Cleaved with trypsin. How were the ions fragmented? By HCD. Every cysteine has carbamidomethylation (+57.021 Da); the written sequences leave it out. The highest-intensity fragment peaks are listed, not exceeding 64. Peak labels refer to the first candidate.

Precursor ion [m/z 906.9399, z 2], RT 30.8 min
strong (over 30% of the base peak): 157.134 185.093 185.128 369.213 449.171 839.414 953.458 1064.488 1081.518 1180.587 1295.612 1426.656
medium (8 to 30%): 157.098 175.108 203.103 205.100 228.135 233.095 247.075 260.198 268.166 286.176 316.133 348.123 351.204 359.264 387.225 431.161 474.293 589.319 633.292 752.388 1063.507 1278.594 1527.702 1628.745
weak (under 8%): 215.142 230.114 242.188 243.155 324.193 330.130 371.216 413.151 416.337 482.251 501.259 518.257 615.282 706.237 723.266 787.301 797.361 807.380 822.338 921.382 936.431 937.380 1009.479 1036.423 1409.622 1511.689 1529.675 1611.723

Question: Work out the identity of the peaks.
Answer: {"y2": 260.198, "y3": 359.264, "y4": 474.293, "y5": 589.319, "y6": 752.388, "y7": 839.414, "y8": 953.458, "y9": 1081.518, "y10": 1180.587, "y11": 1295.612, "y12": 1426.656, "y13": 1527.702, "y14": 1628.745, "b2": 185.128, "b3": 286.176, "b4": 387.225, "b6": 633.292, "y2-H2O": 242.188, "y8-NH3": 936.431, "y9-H2O": 1063.507, "y9-NH3": 1064.488, "y11-NH3": 1278.594, "y12-NH3": 1409.622, "y14-NH3": 1611.723, "b3-H2O": 268.166, "b4-H2O": 369.213, "b6-H2O": 615.282, "a2": 157.134, "internal TT-CO": 175.108, "internal TT-H2O": 185.093, "internal TT": 203.103, "internal TM-CO": 205.100, "internal VQ": 228.135, "internal TM": 233.095, "internal MD": 247.075, "internal DDV": 330.130, "internal TMD": 348.123, "internal TTMD": 449.171}

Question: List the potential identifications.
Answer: AITTMDVQNSYDDVLK
Certainty: high
Lower-ranked matches: none in contention